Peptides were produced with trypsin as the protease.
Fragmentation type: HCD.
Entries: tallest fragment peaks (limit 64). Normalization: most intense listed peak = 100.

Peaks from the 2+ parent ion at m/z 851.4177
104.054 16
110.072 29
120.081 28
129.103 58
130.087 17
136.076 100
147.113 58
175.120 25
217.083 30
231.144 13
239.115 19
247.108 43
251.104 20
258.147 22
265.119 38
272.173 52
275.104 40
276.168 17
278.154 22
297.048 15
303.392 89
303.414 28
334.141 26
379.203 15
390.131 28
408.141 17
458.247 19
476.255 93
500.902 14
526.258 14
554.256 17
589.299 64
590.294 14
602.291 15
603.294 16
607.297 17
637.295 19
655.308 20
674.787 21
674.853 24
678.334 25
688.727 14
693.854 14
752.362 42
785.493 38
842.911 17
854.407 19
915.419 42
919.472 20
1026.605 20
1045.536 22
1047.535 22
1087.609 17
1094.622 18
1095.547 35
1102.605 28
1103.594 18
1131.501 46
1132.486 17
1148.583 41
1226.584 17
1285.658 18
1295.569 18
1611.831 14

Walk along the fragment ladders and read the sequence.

Precursor neutral mass is 1700.821 Da (m/z 851.4177, charge state 2+).

With water plus a proton (19.018) as the starting point, the y ladder from the C-terminus reads:
y1 147.113: +128.095 = K
y2 278.154: +131.041 = M
y3 379.203: +101.049 = T
y4 476.255: +97.052 = P
y5 607.297: +131.042 = M
y6 678.334: +71.037 = A
y? 919.472: +241.138 = a gap, perhaps L/I + Q
y? 1047.535: +128.063 = Q
y? 1148.583: +101.048 = T
y? 1285.658: +137.075 = H
Mass difference, last y ion to MH+: 416.17 = an open gap

Series: b; read from: N-terminus; start: a proton (1.007):
b2 217.083: +216.076 = a gap, perhaps D + T, or E + S
b? 554.256: +337.173 = an open gap
b? 655.308: +101.052 = T
b? 854.407: +199.099 = a gap, perhaps A + Q
b? 1095.547: +241.140 = a gap, perhaps L/I + Q
b? 1226.584: +131.037 = M

Joining the ladders at b 217.083 and y 1285.658: 200.09 = a gap, perhaps A + E
Joining the ladders at b 854.407 and y 919.472: 71.04 = A
Joining the ladders at b 854.407 and y 678.334: 170.09 = a gap, perhaps A + V, or G + L/I

These steps get as far as {216.076}{200.09}HTQA{170.09}AMPTMK, leaving the gaps open.

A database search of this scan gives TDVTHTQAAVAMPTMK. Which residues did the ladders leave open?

TD accounts for the 216.076 gap (calc. 216.075).
VT accounts for the 200.09 gap (calc. 200.116).
AV accounts for the 170.09 gap (calc. 170.106).
The peptide's calculated mass is 1700.823 Da.

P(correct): 0.90
Annotation: {"imm(M)": 104.054, "imm(H)": 110.072, "y1-H2O": 129.103, "y1-NH3": 130.087, "y1": 147.113, "b2": 217.083, "y2": 278.154, "y3": 379.203, "y4-H2O": 458.247, "y4": 476.255, "b5": 554.256, "y5": 607.297, "b6-H2O": 637.295, "b6": 655.308, "y6": 678.334, "y13 2+": 693.854, "precursor-NH3 2+": 842.911, "b8": 854.407, "y9": 919.472, "y10": 1047.535, "b11": 1095.547, "y11": 1148.583, "b12": 1226.584, "y12": 1285.658}